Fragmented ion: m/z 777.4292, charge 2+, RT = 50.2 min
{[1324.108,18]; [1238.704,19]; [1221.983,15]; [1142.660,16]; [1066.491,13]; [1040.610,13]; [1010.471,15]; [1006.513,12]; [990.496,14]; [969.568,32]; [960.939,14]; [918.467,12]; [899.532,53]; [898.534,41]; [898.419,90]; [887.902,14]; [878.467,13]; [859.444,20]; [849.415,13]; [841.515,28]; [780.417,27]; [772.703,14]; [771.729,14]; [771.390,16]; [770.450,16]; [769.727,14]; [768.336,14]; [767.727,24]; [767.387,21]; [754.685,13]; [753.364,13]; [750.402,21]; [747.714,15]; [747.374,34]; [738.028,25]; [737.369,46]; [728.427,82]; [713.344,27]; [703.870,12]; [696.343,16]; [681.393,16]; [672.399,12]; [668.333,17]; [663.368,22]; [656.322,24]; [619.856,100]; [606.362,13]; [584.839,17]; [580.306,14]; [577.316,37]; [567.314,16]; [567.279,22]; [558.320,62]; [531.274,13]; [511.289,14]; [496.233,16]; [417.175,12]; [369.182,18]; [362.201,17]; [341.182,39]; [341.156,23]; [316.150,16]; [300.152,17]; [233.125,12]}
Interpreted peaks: 362.20 -> y4 | 558.32 -> y6 +PV | 728.43 -> y8 +GL | 841.52 -> y9 +L | 898.53 -> y10 +G | 969.57 -> y11 +A | 1040.61 -> y12 +A | 1238.70 -> y14 +PT | 619.86 -> y14^2 | 663.37 -> y15^2 +S | 316.15 -> b3 +DIS | 656.32 -> b7 | 713.34 -> b8 +G | 496.23 -> b5-H2O | 567.28 -> b6-H2O | 341.18 -> internal-PTAA | 511.29 -> internal-PTAAGL
Rank 1: DISPTAAGLGLPVTGGK
Posterior probability: 0.99
Elemental formula: C68H116N18O23
Matched intensity: 38%
Measured neutral mass: 1552.844 Da

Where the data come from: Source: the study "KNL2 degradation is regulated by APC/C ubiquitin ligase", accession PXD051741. Derived from Arabidopsis thaliana. Sample details: extract: IgG bead affinity purification, in-gel tryptic digest. The proteins underwent trypsin digestion. Instrument: maXis.